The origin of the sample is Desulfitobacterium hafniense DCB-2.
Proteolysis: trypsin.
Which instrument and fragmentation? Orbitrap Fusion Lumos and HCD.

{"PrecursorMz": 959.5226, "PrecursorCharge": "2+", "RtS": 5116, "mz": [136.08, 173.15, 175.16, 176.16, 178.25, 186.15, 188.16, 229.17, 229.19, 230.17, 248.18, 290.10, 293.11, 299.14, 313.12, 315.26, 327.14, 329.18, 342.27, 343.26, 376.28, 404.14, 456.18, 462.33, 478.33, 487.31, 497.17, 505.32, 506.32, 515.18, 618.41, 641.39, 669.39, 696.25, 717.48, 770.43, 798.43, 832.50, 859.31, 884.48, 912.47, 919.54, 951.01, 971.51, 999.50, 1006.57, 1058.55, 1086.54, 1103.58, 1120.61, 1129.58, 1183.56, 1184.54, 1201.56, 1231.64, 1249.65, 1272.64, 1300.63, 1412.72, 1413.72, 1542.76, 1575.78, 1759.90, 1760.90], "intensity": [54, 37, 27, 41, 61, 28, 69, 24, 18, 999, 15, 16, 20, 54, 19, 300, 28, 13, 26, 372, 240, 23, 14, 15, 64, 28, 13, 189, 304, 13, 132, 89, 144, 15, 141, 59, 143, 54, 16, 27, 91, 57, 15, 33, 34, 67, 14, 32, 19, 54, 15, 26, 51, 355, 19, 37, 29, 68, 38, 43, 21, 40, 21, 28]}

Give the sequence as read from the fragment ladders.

Precursor m/z 959.5226 at 2+ works out to 1917.031 Da neutral mass.

y series (read from the C-terminus; start 19.018, water plus a proton):
y1 376.28: +357.26 = K(+229.16)
y2 505.32: +129.04 = E
y3 618.41: +113.09 = L/I
y4 717.48: +99.07 = V
y5 832.50: +115.02 = D
y6 919.54: +87.04 = S
y7 1006.57: +87.03 = S
y8 1120.61: +114.04 = N
y9 1249.65: +129.04 = E
y10 1412.72: +163.07 = Y
y11 1575.78: +163.06 = Y
From the end of the y ladder to the whole peptide (MH+): 342.26 = L/I with the terminal +229.16

Beginning at a proton (1.007), read the b ions from the N-terminus:
b1 343.26: +342.25 = L/I with the terminal +229.16
b2 506.32: +163.06 = Y
b3 669.39: +163.07 = Y
b4 798.43: +129.04 = E
b5 912.47: +114.04 = N
b6 999.50: +87.03 = S
b7 1086.54: +87.04 = S
b8 1201.56: +115.02 = D
b9 1300.63: +99.07 = V
b10 1413.72: +113.09 = L/I
b11 1542.76: +129.04 = E
Subtracting water and the last b ion from MH+: 357.27 = K(+229.16)

Assigned peptide (+229.16)-IYYENSSDVIEK(+229.16), theoretical mass 1917.014 Da. Caveat: nothing in these steps tells L from I.

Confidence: 99%
Labelled peaks: 136.08 Y immonium | 230.17 whole tag | 290.10 internal SSD | 293.11 internal YE | 299.14 internal YY-CO | 315.26 a_1 | 327.14 internal YY | 343.26 b_1 | 376.28 y_1 | 404.14 internal NSSD | 456.18 internal YYE | 478.33 a_2 | 487.31 y_2-H2O | 505.32 y_2 | 506.32 b_2 | 618.41 y_3 | 641.39 a_3 | 669.39 b_3 | 717.48 y_4 | 770.43 a_4 | 798.43 b_4 | 832.50 y_5 | 884.48 a_5 | 912.47 b_5 | 919.54 y_6 | 951.01 precursor-NH3++ | 971.51 a_6 | 999.50 b_6 | 1006.57 y_7 | 1058.55 a_7 | 1086.54 b_7 | 1103.58 y_8-NH3 | 1120.61 y_8 | 1183.56 b_8-H2O | 1184.54 b_8-NH3 | 1201.56 b_8 | 1231.64 y_9-H2O | 1249.65 y_9 | 1272.64 a_9 | 1300.63 b_9 | 1412.72 y_10 | 1413.72 b_10 | 1542.76 b_11 | 1575.78 y_11